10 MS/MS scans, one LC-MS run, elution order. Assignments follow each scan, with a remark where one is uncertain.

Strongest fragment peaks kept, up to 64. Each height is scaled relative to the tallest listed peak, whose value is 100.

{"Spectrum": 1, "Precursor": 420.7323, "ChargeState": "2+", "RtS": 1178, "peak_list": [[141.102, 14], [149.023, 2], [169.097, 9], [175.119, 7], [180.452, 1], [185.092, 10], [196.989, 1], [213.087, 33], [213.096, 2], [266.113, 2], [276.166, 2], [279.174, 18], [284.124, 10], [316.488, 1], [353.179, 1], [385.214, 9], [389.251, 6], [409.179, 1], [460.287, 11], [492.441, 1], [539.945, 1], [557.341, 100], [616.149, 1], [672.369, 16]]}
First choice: APDPALTR - 99%
Intensity explained: 95% | Organism: Candidatus Thiodictyon | Neutral mass: 839.450 Da
Explained peaks: 141.102 [a2] | 169.097 [b2] | 175.119 [y1] | 185.092 [internal PD-28] | 213.087 [internal PD] | 266.113 [b3-18] | 276.166 [y2] | 279.174 [y5^2] | 284.124 [b3] | 385.214 [y7^2] | 389.251 [y3] | 460.287 [y4] | 557.341 [y5] | 672.369 [y6]

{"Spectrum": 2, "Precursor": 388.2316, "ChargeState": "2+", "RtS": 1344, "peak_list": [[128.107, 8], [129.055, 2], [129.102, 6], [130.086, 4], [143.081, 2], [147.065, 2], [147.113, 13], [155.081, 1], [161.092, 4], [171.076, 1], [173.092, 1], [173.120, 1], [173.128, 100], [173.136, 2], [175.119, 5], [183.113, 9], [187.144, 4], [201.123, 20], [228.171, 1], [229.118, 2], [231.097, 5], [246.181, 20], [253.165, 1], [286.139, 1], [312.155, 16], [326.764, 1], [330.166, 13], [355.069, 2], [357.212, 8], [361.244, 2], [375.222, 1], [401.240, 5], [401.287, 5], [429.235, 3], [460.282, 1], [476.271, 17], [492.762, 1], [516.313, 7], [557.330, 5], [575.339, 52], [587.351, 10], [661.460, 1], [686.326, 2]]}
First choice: SIVTEVK - 99%
Intensity explained: 82% | Organism: Candidatus Thiodictyon | Neutral mass: 774.449 Da
Explained peaks: 129.102 [y1-18] | 130.086 [y1-17] | 147.113 [y1] | 173.128 [a2] | 183.113 [b2-18] | 201.123 [b2] | 228.171 [y2-18] | 229.118 [internal EV] | 231.097 [internal TE] | 246.181 [y2] | 312.155 [internal VTE-18] | 330.166 [internal VTE] | 357.212 [y3-18] | 375.222 [y3] | 401.240 [b4] | 429.235 [internal VTEV] | 476.271 [y4] | 557.330 [y5-18] | 575.339 [y5]

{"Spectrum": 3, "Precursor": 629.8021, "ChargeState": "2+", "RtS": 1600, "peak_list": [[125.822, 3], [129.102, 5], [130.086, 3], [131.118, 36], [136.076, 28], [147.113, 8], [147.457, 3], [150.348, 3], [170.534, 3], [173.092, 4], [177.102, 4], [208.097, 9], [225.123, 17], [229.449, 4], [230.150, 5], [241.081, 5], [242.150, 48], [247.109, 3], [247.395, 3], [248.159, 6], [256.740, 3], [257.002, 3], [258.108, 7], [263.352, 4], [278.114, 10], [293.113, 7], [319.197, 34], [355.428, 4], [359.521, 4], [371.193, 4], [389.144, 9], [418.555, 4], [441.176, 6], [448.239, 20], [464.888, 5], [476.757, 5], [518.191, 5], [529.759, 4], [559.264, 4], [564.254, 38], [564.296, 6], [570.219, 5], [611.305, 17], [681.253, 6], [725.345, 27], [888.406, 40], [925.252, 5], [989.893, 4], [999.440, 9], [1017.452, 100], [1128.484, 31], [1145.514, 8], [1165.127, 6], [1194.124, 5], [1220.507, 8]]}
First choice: IQEYNYEATK - 99%
Intensity explained: 74% | Organism: Candidatus Thiodictyon | Neutral mass: 1257.590 Da
Explained peaks: 129.102 [y1-18] | 130.086 [y1-17] | 136.076 [Y immonium] | 147.113 [y1] | 173.092 [internal AT] | 225.123 [b2-17] | 230.150 [y2-18] | 242.150 [b2] | 248.159 [y2] | 258.108 [internal QE] | 278.114 [internal YN] | 293.113 [internal EY] | 319.197 [y3] | 371.193 [b3] | 441.176 [internal YNY] | 448.239 [y4] | 564.254 [y9-18^2] | 570.219 [internal EYNY] | 611.305 [y5] | 725.345 [y6] | 888.406 [y7] | 999.440 [y8-18] | 1017.452 [y8] | 1128.484 [y9-17] | 1145.514 [y9]

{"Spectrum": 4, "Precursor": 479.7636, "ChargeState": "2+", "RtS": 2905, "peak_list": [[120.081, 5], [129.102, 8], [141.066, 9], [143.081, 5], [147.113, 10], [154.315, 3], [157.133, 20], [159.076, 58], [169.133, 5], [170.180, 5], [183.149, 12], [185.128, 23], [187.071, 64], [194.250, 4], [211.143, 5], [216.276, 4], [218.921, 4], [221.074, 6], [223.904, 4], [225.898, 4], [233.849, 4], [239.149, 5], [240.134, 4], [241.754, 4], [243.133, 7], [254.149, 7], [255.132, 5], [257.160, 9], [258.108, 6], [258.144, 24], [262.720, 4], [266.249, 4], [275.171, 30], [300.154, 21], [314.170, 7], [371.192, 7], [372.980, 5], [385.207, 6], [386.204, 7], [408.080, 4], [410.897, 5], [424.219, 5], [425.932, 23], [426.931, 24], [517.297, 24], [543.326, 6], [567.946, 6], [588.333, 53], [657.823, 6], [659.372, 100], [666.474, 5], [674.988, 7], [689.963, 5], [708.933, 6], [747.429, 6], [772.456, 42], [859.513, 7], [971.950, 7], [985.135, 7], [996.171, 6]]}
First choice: DALAALEQK - 99%
Intensity explained: 69% | Organism: Candidatus Thiodictyon | Neutral mass: 957.513 Da
Explained peaks: 129.102 [y1-18] | 143.081 [internal AA] | 147.113 [y1] | 157.133 [internal AL-28] | 159.076 [a2] | 185.128 [internal AL] | 187.071 [b2] | 243.133 [internal LE] | 257.160 [y2-18] | 258.108 [internal EQ] | 258.144 [y2-17] | 275.171 [y2] | 300.154 [b3] | 314.170 [internal ALE] | 371.192 [b4] | 385.207 [internal AALE] | 386.204 [y3-18] | 424.219 [b5-18] | 517.297 [y4] | 588.333 [y5] | 659.372 [y6] | 772.456 [y7]

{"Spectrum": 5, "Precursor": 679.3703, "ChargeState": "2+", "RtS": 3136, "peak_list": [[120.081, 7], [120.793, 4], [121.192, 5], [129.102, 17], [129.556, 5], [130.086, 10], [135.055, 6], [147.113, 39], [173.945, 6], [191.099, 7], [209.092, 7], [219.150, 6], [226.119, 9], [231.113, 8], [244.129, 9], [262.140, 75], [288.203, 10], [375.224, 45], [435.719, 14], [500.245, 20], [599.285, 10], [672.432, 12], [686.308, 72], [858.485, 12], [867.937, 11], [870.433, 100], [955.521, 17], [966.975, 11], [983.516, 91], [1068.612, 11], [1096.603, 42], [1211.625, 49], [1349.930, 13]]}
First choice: RLDDADLAIIDK - 99%
Intensity explained: 84% | Organism: Candidatus Thiodictyon | Neutral mass: 1356.726 Da
Explained peaks: 129.102 [y1-18] | 130.086 [y1-17] | 147.113 [y1] | 244.129 [y2-18] | 262.140 [y2] | 375.224 [y3] | 435.719 [b8^2] | 500.245 [b4] | 672.432 [y6] | 686.308 [b6] | 858.485 [y8] | 870.433 [b8] | 955.521 [a9] | 983.516 [b9] | 1068.612 [a10] | 1096.603 [b10] | 1211.625 [b11]

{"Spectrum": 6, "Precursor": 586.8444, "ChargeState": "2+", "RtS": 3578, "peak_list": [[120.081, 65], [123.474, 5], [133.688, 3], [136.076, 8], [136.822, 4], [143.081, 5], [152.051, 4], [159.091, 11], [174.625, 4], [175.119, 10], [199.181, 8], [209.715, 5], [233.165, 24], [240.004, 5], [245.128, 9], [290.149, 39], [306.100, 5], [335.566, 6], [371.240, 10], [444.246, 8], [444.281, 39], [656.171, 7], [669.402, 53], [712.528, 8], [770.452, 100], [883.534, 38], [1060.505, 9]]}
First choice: AAFITGQLPVR - 99%
Intensity explained: 65% | Organism: Candidatus Thiodictyon | Neutral mass: 1171.674 Da
Explained peaks: 120.081 [F immonium] | 143.081 [b2] | 175.119 [y1] | 290.149 [b3] | 371.240 [y3] | 669.402 [y6] | 770.452 [y7] | 883.534 [y8]

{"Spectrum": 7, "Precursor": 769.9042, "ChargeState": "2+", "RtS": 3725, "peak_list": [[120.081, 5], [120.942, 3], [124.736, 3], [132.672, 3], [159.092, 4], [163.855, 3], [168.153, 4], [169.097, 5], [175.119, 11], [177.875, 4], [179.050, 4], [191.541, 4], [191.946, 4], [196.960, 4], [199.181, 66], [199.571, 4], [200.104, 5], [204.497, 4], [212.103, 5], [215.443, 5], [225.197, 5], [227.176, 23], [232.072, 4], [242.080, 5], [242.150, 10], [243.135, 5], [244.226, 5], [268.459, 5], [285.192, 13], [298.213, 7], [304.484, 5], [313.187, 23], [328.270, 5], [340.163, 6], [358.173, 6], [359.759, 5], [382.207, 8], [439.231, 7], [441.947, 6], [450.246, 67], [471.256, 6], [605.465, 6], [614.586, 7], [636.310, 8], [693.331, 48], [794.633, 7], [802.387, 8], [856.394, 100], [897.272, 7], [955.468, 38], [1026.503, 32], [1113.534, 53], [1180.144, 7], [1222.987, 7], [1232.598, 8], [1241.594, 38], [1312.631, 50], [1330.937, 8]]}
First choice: LIAGASAVYGADGFAR - 99%
Intensity explained: 72% | Organism: Candidatus Thiodictyon | Neutral mass: 1537.794 Da
Explained peaks: 120.081 [F immonium] | 175.119 [y1] | 199.181 [a2] | 200.104 [internal AGA] | 227.176 [b2] | 242.150 [internal IAG] | 298.213 [b3] | 313.187 [internal IAGA] | 450.246 [y4] | 636.310 [y6] | 693.331 [y7] | 856.394 [y8] | 955.468 [y9] | 1026.503 [y10] | 1113.534 [y11] | 1241.594 [y13] | 1312.631 [y14]

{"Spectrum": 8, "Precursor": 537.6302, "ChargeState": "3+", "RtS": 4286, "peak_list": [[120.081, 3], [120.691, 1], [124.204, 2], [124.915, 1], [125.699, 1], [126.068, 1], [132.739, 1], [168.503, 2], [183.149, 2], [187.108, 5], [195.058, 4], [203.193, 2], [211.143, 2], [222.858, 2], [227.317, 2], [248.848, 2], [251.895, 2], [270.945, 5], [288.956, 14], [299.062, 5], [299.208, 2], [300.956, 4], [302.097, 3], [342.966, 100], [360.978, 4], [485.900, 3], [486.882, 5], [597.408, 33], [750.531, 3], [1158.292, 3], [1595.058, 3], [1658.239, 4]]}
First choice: AALDADLESQPILVR - 60%
Neutral mass: 1609.869 Da
Explained peaks: 299.208 [y5^2] | 597.408 [y5]

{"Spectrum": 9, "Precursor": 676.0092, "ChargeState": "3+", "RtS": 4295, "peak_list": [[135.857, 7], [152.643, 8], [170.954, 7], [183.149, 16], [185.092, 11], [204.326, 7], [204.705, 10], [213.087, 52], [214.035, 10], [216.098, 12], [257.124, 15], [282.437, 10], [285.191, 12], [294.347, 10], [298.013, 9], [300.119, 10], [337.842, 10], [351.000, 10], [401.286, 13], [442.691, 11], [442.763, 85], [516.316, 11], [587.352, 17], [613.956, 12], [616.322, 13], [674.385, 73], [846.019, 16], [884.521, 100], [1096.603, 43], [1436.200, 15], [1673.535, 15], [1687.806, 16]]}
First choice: TAQQPDSTTPDPLSADLLR - 90%
Intensity explained: 65% | Organism: Candidatus Thiodictyon | Neutral mass: 2025.006 Da
Explained peaks: 185.092 [internal PD-28] | 213.087 [internal PD] | 257.124 [internal QQ] | 300.119 [internal PDS] | 401.286 [y3] | 442.763 [y8^2] | 516.316 [y4] | 587.352 [y5] | 674.385 [y6] | 884.521 [y8] | 1096.603 [y10]

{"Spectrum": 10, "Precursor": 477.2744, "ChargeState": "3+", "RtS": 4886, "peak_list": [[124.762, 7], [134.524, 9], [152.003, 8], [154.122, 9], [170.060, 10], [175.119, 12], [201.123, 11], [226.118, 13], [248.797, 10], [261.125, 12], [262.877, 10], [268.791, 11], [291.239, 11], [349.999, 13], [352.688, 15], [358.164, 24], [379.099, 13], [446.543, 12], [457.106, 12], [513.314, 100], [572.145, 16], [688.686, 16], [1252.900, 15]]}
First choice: LSLELM[+15.9949]LTPQLR - 90%
Intensity explained: 33% | Organism: Candidatus Thiodictyon | Neutral mass: 1428.801 Da
Explained peaks: 175.119 [y1] | 201.123 [b2] | 513.314 [y4]

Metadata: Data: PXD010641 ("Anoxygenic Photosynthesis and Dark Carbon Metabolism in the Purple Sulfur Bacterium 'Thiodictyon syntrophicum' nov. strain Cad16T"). The biological source of the sample is Candidatus Thiodictyon syntrophicum str. Cad16. Recorded for this sample: strain: Cad16T; genome: GCA_002813775.1; material: cells from in situ dialysis bag culture; medium: autotrophic Pfennig's medium II; setting: Lake Cadagno chemocline, in situ. Enzymatic digestion was performed using trypsin. How were the spectra acquired? On Q Exactive, using HCD.